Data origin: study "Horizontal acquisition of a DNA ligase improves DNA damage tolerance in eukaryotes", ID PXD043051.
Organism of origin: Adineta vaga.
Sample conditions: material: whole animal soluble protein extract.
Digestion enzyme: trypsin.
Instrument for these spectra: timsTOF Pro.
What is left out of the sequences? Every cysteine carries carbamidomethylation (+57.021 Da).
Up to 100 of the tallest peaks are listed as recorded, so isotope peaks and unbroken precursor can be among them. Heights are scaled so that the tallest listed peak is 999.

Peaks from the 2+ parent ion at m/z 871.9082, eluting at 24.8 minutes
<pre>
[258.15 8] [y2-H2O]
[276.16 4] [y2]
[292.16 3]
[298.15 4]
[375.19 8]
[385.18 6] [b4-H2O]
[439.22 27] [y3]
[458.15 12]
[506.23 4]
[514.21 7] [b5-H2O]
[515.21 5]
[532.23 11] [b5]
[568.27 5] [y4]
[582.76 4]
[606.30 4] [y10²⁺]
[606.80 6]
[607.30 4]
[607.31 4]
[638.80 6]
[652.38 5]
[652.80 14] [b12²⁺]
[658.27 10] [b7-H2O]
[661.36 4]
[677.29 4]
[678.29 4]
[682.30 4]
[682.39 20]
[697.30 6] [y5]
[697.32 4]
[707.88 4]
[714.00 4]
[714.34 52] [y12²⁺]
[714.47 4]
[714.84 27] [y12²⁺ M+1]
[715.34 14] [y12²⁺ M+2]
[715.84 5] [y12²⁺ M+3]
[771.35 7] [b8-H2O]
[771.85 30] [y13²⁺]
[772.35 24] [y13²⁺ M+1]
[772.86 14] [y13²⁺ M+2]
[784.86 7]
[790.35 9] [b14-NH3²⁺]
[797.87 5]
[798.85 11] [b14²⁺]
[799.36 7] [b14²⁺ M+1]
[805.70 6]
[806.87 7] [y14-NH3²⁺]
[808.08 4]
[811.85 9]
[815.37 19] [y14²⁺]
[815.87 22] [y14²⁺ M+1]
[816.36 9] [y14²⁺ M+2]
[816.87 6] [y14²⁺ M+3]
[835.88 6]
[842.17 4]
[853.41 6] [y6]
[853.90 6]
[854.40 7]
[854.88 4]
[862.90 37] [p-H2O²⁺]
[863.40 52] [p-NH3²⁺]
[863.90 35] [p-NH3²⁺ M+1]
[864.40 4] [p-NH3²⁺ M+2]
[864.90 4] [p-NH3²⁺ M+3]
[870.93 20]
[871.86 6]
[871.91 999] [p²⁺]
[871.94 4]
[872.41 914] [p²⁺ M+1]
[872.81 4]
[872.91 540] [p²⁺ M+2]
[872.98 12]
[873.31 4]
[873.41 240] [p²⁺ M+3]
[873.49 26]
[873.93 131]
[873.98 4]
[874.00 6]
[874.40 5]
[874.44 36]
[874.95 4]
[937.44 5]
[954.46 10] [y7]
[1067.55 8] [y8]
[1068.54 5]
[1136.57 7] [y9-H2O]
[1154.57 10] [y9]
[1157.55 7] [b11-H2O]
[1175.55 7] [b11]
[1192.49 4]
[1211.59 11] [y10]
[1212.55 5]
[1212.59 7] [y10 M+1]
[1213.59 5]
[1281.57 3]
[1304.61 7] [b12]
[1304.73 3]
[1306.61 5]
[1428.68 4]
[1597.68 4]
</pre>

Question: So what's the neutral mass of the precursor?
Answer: 1741.802 Da, i.e. (m/z − 1.00728) × 2.

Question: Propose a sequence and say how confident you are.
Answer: LSDSEGSLTREEYEK, 99%

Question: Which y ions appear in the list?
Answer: y2, y3, y4, y5, y6, y7, y8, y9, y10, y12, y13 and y14.

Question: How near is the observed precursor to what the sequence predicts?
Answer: Computed m/z 871.9076, giving +0.7 ppm error.

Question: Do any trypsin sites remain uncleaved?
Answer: 1, C-terminal to R10.